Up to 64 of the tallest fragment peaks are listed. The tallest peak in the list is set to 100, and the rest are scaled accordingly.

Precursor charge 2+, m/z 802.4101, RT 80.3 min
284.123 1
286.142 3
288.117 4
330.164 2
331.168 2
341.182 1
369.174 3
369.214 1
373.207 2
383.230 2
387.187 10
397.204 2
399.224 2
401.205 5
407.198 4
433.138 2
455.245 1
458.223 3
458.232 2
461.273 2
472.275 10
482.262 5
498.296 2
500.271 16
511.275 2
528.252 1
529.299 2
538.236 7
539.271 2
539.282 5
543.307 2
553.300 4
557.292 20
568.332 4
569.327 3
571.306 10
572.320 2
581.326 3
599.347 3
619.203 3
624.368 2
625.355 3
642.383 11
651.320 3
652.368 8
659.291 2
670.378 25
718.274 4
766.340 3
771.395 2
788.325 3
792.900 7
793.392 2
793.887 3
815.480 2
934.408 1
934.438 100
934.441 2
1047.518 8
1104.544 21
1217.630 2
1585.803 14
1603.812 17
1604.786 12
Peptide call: VATDLGIPADLMMEK - 0.99
Chemical formula: C69H118N16O23S2
Monoisotopic mass: 1602.7997 Da
Error: +3.7 ppm
Explained intensity: 73%
Cleavages seen: 8 of 14
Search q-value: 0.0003
Observed mass: 1602.806 Da
Residues whose order the peaks leave open: V1-D4, P8-A9, M13-K15
Peak labels:
284.123 1 PAD internal
286.142 3 DLG internal
288.117 4 ATD internal
330.164 2 TDL internal
331.168 2 none
341.182 1 none
369.174 3 b4-H2O
369.214 1 none
373.207 2 none
383.230 2 none
387.187 10 b4
397.204 2 none
399.224 2 DLGI internal
401.205 5 ATDL internal
407.198 4 y3
433.138 2 none
455.245 1 none
458.223 3 none
458.232 2 none
461.273 2 none
472.275 10 a5
482.262 5 b5-H2O
498.296 2 none
500.271 16 b5
511.275 2 none
528.252 1 PADLM internal
529.299 2 a6
538.236 7 y4
539.271 2 none
539.282 5 b6-H2O
543.307 2 none
553.300 4 none
557.292 20 b6
568.332 4 none
569.327 3 none
571.306 10 none
572.320 2 none
581.326 3 none
599.347 3 none
619.203 3 none
624.368 2 none
625.355 3 none
642.383 11 a7
651.320 3 y5
652.368 8 b7-H2O
659.291 2 PADLMM internal
670.378 25 b7
718.274 4 none
766.340 3 y6
771.395 2 none
788.325 3 none
792.900 7 none
793.392 2 none
793.887 3 p-NH3++
815.480 2 none
934.408 1 none
934.438 100 y8
934.441 2 none
1047.518 8 y9
1104.544 21 y10
1217.630 2 y11
1585.803 14 none
1603.812 17 p
1604.786 12 none

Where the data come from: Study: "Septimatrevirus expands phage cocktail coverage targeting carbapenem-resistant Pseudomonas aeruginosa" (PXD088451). Digested with trypsin. The instrument used was timsTOF HT.